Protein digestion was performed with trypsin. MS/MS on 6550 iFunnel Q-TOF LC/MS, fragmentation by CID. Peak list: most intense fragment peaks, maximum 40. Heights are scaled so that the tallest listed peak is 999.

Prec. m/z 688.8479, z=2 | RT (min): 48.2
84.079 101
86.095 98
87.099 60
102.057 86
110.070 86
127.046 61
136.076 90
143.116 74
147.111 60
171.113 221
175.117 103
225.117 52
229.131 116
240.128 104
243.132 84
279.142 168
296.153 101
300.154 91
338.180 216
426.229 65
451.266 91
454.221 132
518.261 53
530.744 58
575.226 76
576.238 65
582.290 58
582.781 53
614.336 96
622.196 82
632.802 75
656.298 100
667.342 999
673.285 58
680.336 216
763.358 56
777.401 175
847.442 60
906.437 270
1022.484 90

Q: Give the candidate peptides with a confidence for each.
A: LGEK[Carbamyl]EYYLYR
Est. probability: 90%

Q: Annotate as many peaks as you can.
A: immonium L/I (86.095); immonium Y (136.076); a2 (143.116); b2 (171.113); y1 (175.117); b3 (300.154); y2 (338.180); y3 (451.266); b4-NH3 (454.221); b5-H2O (582.290); y4 (614.336); prec-NH3^2+ (680.336); b6 (763.358); y5 (777.401); y6 (906.437); b8-NH3 (1022.484)

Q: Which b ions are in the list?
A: b2, b3 and b6.

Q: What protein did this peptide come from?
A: Protein groES (L484_010016, W9QG08, Morus notabilis), residues 79 to 88.